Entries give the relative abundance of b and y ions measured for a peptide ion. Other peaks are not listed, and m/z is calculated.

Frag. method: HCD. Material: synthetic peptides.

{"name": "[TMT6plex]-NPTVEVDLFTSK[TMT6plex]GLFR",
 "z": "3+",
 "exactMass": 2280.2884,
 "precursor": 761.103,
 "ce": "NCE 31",
 "mass_to_charge": [175.119,322.187,344.213,425.279,441.266,468.795,492.293,519.319,542.314,592.853,641.382,649.395,706.909,756.443,770.425,820.964,869.493,870.498,895.509,921.022,924.019,936.583,969.549,980.561,984.520,1037.630,1054.096,1097.604,1184.699],
 "intensity": [230,30,619,20,20,30,40,50,40,50,80,999,40,140,100,40,20,30,40,20,20,10,340,40,190,30,70,20,20],
 "ion": ["y1","y2","b1","y5^2","b2","y6^2","y4","y7^2","b3","y8^2","b4","y9^2","y10^2","y11^2","b5","y12^2","b6","y13^2","b12^2","y14^2","b13^2","y6","y15^2","b14^2","b7","y7","b15^2","b8","y8"]}

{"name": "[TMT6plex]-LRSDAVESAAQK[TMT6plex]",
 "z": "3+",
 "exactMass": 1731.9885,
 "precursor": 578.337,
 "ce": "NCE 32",
 "mass_to_charge": [250.181,252.671,288.189,293.697,323.708,343.254,351.211,367.224,376.276,386.729,431.745,436.264,500.785,504.334,544.301,575.371,579.819,615.338,646.409,679.367,695.878,701.414,733.441,772.451,862.483,871.520,961.552,1000.562,1032.589,1087.594,1158.632,1229.669,1357.727],
 "intensity": [30,100,120,20,30,10,999,30,569,170,20,250,899,729,679,809,819,699,310,260,10,50,470,60,170,100,50,140,260,70,70,80,20],
 "ion": ["b2^2","y2^2","y3^2","b3^2","y4^2","b1","b4^2","y5^2","y1","b5^2","y6^2","b6^2","b7^2","y2","b8^2","y3","b9^2","b10^2","y4","b11^2","y11^2","b4","y5","b5","y6","b6","y7","b7","y8","b8","b9","b10","b11"]}

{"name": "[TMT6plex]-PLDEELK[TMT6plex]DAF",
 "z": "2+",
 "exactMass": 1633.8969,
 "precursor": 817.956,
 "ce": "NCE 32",
 "mass_to_charge": [166.086,440.307,555.334,642.384,684.377,699.898,709.408,735.416,813.419,822.492,926.503,951.535,1080.578,1195.604],
 "intensity": [30,160,999,140,130,609,140,140,280,210,150,110,370,110],
 "ion": ["y1","b2","b3","b7^2","b4","b8^2","y4","b9^2","b5","y5","b6","y6","y7","y8"]}

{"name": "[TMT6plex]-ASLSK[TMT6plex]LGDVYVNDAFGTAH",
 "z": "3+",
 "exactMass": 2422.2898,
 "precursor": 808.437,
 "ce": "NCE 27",
 "mass_to_charge": [156.077,227.114,301.207,328.162,385.183,473.310,501.323,529.852,532.251,558.363,588.355,603.289,615.877,665.411,718.315,746.942,796.477,832.358,853.498,911.012,931.427,946.530,1020.064,1048.575,1062.052,1094.490,1099.099,1134.617,1193.559,1230.746],
 "intensity": [999,346,53,80,186,67,27,80,93,53,13,146,573,253,13,306,266,40,80,480,27,346,146,107,13,13,146,213,53,13],
 "ion": ["y1","y2","b1","y3","y4","b5^2","b3","b6^2","y5","b7^2","b4","y6","b8^2","b9^2","y7","b10^2","b11^2","y8","b12^2","b13^2","y9","b14^2","b15^2","b16^2","y18^2","y10","b17^2","b18^2","y11","b8"]}

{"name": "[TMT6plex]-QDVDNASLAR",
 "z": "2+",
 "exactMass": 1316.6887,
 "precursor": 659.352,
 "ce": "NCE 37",
 "mass_to_charge": [175.119,246.156,358.229,359.240,446.272,473.256,480.741,517.309,572.324,631.352,687.351,746.379,801.394,845.448,872.431,959.463,960.474,1072.547,1143.584],
 "intensity": [619,70,210,50,60,639,20,80,220,999,669,150,410,589,240,410,519,150,230],
 "ion": ["y1","y2","b1","y3","y4","b2","y9^2","y5","b3","y6","b4","y7","b5","y8","b6","b7","y9","b8","b9"]}

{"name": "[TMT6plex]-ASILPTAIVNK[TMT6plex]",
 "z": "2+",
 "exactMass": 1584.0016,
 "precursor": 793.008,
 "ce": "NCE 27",
 "mass_to_charge": [301.207,376.276,388.239,490.319,501.323,589.387,614.407,702.471,711.460,773.508,874.556,883.545,971.609,996.629,1084.693,1095.698,1197.777,1284.809],
 "intensity": [160,90,110,160,360,150,999,80,40,40,40,90,899,90,230,70,70,110],
 "ion": ["b1","y1","b2","y2","b3","y3","b4","y4","b5","y5","y6","b7","y7","b8","y8","b9","y9","y10"]}

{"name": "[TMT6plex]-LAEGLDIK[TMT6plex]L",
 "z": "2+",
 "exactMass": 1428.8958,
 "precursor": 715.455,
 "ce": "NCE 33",
 "mass_to_charge": [343.254,414.291,489.360,543.334,544.332,600.355,602.444,649.908,713.440,717.471,828.466,830.555,887.576,941.551,1016.619],
 "intensity": [40,450,320,579,130,160,999,749,170,270,889,40,390,150,180],
 "ion": ["b1","b2","y2","b3","y8^2","b4","y3","b8^2","b5","y4","b6","y5","y6","b7","y7"]}